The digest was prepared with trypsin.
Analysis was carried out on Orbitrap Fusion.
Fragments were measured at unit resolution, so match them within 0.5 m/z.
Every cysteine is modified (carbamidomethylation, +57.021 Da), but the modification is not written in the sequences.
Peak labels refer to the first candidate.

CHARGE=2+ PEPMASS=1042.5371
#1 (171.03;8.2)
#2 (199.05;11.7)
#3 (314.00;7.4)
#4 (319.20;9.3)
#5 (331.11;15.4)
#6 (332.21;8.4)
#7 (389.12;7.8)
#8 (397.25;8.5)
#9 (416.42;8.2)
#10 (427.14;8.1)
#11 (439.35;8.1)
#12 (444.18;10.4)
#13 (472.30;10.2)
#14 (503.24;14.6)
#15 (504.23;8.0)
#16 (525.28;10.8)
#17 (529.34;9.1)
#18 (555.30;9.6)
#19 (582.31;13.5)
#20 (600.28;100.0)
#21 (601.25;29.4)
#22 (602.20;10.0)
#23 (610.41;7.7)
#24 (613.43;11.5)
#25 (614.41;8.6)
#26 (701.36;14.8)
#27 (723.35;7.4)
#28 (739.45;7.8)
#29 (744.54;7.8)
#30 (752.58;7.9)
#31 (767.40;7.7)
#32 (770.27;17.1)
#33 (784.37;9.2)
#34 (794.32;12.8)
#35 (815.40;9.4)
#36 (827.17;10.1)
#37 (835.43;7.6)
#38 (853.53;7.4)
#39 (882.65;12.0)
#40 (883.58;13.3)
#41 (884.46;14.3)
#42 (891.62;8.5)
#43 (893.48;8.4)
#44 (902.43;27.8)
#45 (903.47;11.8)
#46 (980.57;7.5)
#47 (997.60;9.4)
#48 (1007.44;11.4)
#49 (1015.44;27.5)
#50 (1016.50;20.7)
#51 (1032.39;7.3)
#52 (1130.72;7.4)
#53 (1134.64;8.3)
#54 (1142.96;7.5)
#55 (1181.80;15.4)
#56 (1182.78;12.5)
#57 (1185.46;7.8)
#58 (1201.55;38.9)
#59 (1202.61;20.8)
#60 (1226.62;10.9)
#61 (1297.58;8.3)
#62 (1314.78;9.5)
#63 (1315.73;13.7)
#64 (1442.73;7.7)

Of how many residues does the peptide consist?
The peptide has 19 residues.

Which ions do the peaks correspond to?
y3 at 319.20, y5 at 503.24, y6 at 600.28, y7 at 701.36, y8 at 815.40, y9 at 902.43, y10 at 1015.44, y11 at 1201.55, y12 at 1314.78, y13 at 1442.73, b2 at 199.05, b5 at 529.34, b7 at 770.27, b8 at 883.58, y4-17 at 389.12, y6-18 at 582.31, b4-17 at 397.25, b7-18 at 752.58, a2 at 171.03, y6 M+1 at 601.25, y9 M+1 at 903.47, y10 M+1 at 1016.50, y11 M+1 at 1202.61

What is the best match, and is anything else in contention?
VVSQDLQLWLSNTPPSDGK
Certainty: 0.99

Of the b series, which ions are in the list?
b2, b5, b7 and b8.